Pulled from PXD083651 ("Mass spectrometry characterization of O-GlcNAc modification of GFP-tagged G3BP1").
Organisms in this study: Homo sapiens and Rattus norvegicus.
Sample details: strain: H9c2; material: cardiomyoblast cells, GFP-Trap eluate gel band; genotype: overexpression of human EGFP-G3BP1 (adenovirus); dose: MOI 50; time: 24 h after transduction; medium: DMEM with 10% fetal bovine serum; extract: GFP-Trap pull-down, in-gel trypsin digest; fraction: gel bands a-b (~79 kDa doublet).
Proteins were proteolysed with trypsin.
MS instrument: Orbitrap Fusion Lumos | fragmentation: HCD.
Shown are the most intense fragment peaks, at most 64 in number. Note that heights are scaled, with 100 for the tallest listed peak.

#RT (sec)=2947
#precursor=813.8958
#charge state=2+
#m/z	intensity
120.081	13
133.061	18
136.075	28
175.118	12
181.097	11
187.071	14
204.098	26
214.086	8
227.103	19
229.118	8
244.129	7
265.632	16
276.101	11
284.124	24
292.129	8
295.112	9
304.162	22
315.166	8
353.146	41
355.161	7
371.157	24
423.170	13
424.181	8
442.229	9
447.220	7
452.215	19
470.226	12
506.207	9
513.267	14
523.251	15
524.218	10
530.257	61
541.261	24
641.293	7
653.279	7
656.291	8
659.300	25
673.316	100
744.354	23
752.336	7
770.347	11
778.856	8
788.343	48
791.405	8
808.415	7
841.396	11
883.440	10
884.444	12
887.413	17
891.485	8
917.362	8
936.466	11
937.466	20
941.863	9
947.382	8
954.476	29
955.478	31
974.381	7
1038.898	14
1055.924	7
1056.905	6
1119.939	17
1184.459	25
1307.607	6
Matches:
1) FM(ox)QTFVLAPEGSVAN - 0.99
Mods: oxidation on M2
Formula: C73H111N17O23S
Explained intensity: 44%
Backbone bonds with an ion: 9 of 14
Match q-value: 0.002
Measured neutral mass: 1625.777 Da
Termini: one end was not made by the enzyme
Peak labels:
mz,ion
120.081,imm(F)
133.061,y1
187.071,y2-NH3
204.098,y2
244.129,int. GSV
284.124,int. PEG
295.112,b2
315.166,int. GSVA
355.161,int. APEG
371.157,int. PEGS
423.170,b3
447.220,y5
470.226,int. PEGSV
506.207,b4-H2O
524.218,b4
541.261,int. PEGSVA
653.279,b5-H2O
656.291,y7-NH3
673.316,y7
744.354,y8
770.347,b6
883.440,b7
936.466,b8-H2O
954.476,b8
955.478,b8 13C
1307.607,b12-NH3